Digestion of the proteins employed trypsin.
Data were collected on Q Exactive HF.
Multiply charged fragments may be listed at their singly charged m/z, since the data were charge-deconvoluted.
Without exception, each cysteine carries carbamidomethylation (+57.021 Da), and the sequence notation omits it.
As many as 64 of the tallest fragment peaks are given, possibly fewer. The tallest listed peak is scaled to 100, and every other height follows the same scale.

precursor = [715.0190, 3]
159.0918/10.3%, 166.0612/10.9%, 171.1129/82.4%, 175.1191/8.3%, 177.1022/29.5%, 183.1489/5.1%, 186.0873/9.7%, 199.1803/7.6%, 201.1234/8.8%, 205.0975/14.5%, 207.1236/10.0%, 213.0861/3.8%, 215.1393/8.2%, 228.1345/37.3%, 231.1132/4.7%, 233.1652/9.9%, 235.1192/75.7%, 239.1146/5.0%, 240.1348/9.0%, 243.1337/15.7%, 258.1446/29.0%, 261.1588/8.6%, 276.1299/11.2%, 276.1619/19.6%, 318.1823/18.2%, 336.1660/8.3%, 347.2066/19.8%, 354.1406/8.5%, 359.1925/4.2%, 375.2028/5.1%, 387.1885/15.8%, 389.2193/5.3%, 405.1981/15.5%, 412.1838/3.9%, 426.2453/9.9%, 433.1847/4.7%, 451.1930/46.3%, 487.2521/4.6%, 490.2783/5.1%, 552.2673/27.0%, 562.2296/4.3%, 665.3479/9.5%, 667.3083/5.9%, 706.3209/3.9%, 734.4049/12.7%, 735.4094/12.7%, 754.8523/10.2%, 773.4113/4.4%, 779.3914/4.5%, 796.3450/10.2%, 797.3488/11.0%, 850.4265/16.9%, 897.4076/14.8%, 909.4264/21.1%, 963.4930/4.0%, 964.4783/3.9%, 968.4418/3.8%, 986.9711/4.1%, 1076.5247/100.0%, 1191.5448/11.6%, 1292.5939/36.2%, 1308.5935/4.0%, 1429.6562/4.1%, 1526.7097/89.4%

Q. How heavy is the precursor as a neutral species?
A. 2142.035 Da; that is (m/z − 1.00728) times 3.

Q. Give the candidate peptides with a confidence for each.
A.
- VAGFLEPHTDPEANLFEEK (confidence 0.99)

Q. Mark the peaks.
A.
| m/z | ion |
|---|---|
| 171.1129 | b2 |
| 177.1022 | internal GF-CO |
| 186.0873 | internal AN |
| 205.0975 | internal GF |
| 207.1236 | internal PH-CO |
| 213.0861 | internal DP |
| 215.1393 | internal LE-CO |
| 228.1345 | b3 |
| 233.1652 | internal FL-CO |
| 235.1192 | internal PH |
| 239.1146 | internal HT |
| 243.1337 | internal LE |
| 258.1446 | y2-H2O |
| 261.1588 | internal FL |
| 318.1823 | internal GFL |
| 336.1660 | internal PHT |
| 347.2066 | a4 |
| 354.1406 | internal HTD |
| 375.2028 | b4 |
| 387.1885 | y3-H2O |
| 389.2193 | internal AGFL |
| 405.1981 | y3 |
| 412.1838 | internal PEAN |
| 451.1930 | internal PHTD |
| 487.2521 | internal FLEP |
| 552.2673 | y4 |
| 665.3479 | y5 |
| 706.3209 | y12-H2O 2+ |
| 754.8523 | y13-H2O 2+ |
| 779.3914 | y6 |
| 850.4265 | y7 |
| 986.9711 | y17 2+ |
| 1076.5247 | y9 |
| 1191.5448 | y10 |
| 1292.5939 | y11 |
| 1429.6562 | y12 |
| 1526.7097 | y13 |

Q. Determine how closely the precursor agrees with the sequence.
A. Since the calculated m/z is 715.0163, the error works out to +3.8 ppm.